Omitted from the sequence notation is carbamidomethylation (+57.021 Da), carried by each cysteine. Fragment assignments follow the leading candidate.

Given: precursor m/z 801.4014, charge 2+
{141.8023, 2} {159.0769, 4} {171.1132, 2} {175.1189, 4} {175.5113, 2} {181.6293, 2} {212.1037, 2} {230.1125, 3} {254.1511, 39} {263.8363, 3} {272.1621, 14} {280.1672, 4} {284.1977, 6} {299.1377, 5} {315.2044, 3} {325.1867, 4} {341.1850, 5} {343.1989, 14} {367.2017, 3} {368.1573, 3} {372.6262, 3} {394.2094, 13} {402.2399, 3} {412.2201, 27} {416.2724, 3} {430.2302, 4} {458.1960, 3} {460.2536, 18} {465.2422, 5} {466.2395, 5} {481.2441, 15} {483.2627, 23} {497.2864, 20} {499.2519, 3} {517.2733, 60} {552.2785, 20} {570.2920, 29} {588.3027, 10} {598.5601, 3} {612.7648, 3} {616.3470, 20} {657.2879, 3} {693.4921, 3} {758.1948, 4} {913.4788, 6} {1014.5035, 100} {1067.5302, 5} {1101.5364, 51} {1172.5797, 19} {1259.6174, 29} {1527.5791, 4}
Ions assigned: 1014.5035 y_9, 517.2733 y_5, 1101.5364 y_10, 254.1511 b_3-H2O, 1259.6174 y_12, 570.2920 b_7-H2O, 412.2201 b_5-H2O, 483.2627 b_6-H2O, 616.3470 y_6, 1172.5797 y_11, 460.2536 y_4, 343.1989 b_4, 272.1621 b_3, 588.3027 b_7, 341.1850 internal VGPS, 1067.5302 b_11-H2O, 159.0769 b_2, 325.1867 b_4-H2O, 175.1189 y_1, 430.2302 b_5, 315.2044 a_4, 230.1125 internal ASA, 212.1037 internal ASA-H2O
Peptide: GTLASASPDWVGPSTR
Confidence in the match: 99%
Runners-up: none
Elemental formula: C69H108N20O24
Monoisotopic mass: 1600.7845 Da
Error: +2.3 ppm
Explained intensity: 76%
Backbone bonds with an ion: 10 of 15
Precursor neutral mass: 1600.788 Da
Residues whose order the peaks leave open: G1-T2, P8-W10, P13-T15

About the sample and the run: The analysed material came from Homo sapiens. Acquired with HCD fragmentation.